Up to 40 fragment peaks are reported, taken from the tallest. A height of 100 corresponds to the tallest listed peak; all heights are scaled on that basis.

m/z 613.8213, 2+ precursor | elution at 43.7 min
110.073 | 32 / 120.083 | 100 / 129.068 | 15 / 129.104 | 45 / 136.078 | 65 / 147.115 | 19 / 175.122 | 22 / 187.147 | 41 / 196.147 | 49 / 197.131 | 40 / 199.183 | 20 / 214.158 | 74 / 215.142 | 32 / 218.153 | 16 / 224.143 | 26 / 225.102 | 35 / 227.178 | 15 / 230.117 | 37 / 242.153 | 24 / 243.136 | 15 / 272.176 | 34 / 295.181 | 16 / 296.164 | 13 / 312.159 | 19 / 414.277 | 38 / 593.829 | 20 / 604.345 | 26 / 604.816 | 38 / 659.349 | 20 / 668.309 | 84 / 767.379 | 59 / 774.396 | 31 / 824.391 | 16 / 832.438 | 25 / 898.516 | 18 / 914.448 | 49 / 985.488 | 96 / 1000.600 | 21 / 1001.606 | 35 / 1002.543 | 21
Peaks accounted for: Imm-F 120.083, Imm-Y 136.078, y1 175.122, a2 214.158, b2-H2O 224.143, b2 242.153, b3-H2O 295.181, b3-NH3 296.164, parent-H2O²⁺ 604.816, y5 668.309, y6 767.379, y7 914.448, y8 985.488
Suggested sequence: QIAFVSENYR
How sure: very strong
Alternatives: -
Mods: none
Formula: C55H83N15O17
Calculated monoisotopic mass: 1225.6091 Da
Backbone bonds with an ion: 5 of 9
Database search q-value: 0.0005
Stretches of unproven order: Q1-I2, S6-Y9

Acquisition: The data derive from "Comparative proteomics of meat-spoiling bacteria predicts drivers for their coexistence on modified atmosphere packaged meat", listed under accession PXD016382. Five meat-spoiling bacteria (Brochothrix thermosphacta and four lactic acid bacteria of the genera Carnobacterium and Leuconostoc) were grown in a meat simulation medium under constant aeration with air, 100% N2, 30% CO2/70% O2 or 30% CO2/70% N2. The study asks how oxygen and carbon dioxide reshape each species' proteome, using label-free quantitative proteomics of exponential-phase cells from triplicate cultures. The sample: material: bacterial cells; medium: meat simulation medium; time: exponential growth phase. Enzymatic digestion was performed using trypsin. Peptides were fragmented with HCD and the spectra were recorded on Q Exactive HF-X.